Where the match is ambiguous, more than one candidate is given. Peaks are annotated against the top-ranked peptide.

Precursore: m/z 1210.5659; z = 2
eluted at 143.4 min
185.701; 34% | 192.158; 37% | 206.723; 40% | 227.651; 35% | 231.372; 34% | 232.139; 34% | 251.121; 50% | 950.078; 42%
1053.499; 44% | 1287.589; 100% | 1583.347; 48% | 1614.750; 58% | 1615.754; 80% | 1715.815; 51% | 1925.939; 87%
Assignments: y(2) +GR at 232.139, y(10) at 1053.499, y(12) +SF at 1287.589, y(16) at 1614.750, y(17) +T at 1715.815, y(19) +PI at 1925.939, a(2) at 251.121, y(16)+i at 1615.754
Peptide call: MFDTPITGGNVSFYNETSLGGGR
Confidence in the match: 0.90
Modified residues: none
Backbone bonds with an ion: 6 of 22
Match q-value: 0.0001
From protein: Phosphoribosylformylglycinamidine synthase subunit PurL (purL, Q8KD17)
Taxon: Chlorobaculum tepidum
Precursor neutral mass: 2419.117 Da
Order not shown by the fragments: M1-T4, P5-I6, G8-V11, S12-F13, Y14-G21, G22-R23

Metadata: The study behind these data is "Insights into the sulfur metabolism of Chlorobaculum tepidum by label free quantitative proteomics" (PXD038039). Taxon: Chlorobaculum tepidum TLS. Conditions of this sample: material: whole cell lysate; time: 40 hours post incubation. Digestion protease: trypsin. The fragments were produced by HCD.